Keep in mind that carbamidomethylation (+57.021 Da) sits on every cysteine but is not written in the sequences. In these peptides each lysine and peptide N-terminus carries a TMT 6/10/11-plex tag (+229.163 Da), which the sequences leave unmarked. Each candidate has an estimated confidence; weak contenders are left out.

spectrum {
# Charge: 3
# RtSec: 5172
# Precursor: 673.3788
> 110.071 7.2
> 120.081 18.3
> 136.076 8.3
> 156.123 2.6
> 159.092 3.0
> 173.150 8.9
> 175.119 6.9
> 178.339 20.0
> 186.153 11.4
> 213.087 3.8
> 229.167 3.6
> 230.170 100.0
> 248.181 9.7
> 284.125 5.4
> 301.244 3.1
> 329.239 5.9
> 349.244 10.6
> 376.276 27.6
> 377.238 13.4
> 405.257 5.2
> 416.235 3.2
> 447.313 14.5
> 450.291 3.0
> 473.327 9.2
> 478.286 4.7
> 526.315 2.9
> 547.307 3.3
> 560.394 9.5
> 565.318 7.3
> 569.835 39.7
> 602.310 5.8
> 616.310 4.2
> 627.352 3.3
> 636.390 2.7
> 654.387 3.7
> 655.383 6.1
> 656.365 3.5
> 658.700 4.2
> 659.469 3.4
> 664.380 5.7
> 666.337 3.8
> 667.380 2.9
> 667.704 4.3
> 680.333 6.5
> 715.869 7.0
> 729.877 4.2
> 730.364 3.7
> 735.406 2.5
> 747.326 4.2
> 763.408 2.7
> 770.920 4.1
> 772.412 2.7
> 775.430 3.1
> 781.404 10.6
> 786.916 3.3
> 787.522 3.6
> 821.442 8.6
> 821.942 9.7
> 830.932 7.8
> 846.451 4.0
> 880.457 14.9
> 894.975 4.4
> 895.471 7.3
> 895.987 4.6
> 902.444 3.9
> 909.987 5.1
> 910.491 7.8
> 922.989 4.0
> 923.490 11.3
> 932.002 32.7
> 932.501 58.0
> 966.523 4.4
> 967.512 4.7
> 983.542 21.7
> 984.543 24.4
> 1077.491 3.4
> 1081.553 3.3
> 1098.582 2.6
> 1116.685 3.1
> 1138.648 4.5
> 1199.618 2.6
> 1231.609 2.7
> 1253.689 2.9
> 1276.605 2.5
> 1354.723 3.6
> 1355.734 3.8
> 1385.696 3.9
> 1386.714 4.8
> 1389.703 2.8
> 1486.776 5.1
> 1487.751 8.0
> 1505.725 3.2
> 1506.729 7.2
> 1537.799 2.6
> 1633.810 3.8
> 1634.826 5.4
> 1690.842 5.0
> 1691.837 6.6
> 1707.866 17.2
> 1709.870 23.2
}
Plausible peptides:
  FTSVTDSLEQVLAK, carrying a sodium ion in place of a proton (+21.982 Da) at an undetermined site	90%
From protein: Nebulin (NEB, P20929); Protein's organism: Homo sapiens; Neutral mass: 2017.115 Da
Peaks accounted for:
120.081,immonium F
230.170,intact tag
349.244,a1
376.276,y1
377.238,b1
447.313,y2
450.291,a2
478.286,b2
526.315,y7^2+
547.307,b3-18
560.394,y3
565.318,b3
569.835,y8^2+
627.352,y9^2+
636.390,a4
659.469,y4
664.380,b4
667.380,p-18^3+
667.704,p-17^3+
770.920,y12^2+
787.522,y5
821.442,y13^2+
821.942,y13^2+ 13C
880.457,b6
1138.648,y8
1231.609,b9
1253.689,y9
1354.723,y10
1355.734,y10 13C

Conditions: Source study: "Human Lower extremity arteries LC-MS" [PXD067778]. The sample was obtained from Homo sapiens. Sample details: material: lower extremity artery. Enzyme: trypsin. Recorded with HCD fragmentation (instrument: TripleTOF 5600).